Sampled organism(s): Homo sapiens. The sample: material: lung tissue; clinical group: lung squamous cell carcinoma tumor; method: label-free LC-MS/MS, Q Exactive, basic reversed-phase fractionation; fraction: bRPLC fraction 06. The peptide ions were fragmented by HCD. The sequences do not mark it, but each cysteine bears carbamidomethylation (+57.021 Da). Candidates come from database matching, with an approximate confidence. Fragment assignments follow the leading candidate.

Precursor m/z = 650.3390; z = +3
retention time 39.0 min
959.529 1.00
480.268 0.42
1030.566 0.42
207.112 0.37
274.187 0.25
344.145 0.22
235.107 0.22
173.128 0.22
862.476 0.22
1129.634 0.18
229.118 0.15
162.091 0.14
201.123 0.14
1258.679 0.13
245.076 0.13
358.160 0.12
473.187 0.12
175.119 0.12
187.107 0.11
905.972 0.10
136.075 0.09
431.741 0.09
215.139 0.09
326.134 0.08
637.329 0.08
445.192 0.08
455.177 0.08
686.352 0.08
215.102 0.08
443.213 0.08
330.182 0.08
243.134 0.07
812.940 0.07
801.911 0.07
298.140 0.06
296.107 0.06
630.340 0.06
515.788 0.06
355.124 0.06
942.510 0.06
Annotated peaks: 136.075 [immonium Y], 173.128 [SI-28 internal], 175.119 [y1], 187.107 [DV-28 internal], 201.123 [SI internal], 207.112 [a2], 215.102 [DV internal], 215.139 [IE-28 internal], 229.118 [VE internal], 235.107 [b2], 243.134 [IE internal], 245.076 [ED internal], 274.187 [y2], 326.134 [EDV-18 internal], 330.182 [b3-18], 344.145 [EDV internal], 358.160 [IED internal], 431.741 [y7^2+], 443.213 [DVEV internal], 445.192 [SIED internal], 473.187 [EDVE internal], 480.268 [y8^2+], 515.788 [y9^2+], 637.329 [y5], 686.352 [PPKAYE internal], 862.476 [y7], 942.510 [y8-17], 959.529 [y8], 1030.566 [y9], 1129.634 [y10], 1258.679 [y11]
Proposed peptide: FSIEDVEVAPPKAYEVR (very strong, 99%)
Modified residues: none
Calculated mass: 1947.9942 Da
Error: +0.5 ppm
Intensity explained: 89%
Bond coverage: 9 of 16
Protein's organism: Homo sapiens
Precursor neutral mass: 1947.995 Da